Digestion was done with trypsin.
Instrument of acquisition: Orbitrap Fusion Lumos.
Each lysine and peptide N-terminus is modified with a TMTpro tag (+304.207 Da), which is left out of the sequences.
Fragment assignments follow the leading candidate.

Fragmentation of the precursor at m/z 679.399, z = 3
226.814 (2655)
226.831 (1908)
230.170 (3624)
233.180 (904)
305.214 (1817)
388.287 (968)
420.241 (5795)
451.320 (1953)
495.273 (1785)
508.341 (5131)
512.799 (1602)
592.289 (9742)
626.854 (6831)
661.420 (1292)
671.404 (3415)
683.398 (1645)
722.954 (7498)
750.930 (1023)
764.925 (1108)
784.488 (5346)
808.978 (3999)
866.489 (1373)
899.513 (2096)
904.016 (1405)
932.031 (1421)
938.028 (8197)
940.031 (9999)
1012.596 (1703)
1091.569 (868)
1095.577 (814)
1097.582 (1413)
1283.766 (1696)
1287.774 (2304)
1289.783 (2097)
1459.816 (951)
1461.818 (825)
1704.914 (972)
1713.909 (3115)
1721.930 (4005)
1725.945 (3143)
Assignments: 451.320 (y1), 508.341 (y2), 671.404 (y3), 784.488 (y4), 899.513 (y5), 1012.596 (y6), 722.954 (y7++), 808.978 (y9++), 420.241 (b1), 592.289 (b3), 512.799 (b4++), 626.854 (b6++), 683.398 (b7++), 764.925 (b8++), 661.420 (internal-N[+0.9840]KL), 305.214 (whole tag)
Peptide: DGN[+0.9840]KLDLYGK 0.99
Elemental formula: C73[13C]21H153N15[15N]6O27 | Monoisotopic mass: 2035.1771 Da | Share of listed intensity explained: 51%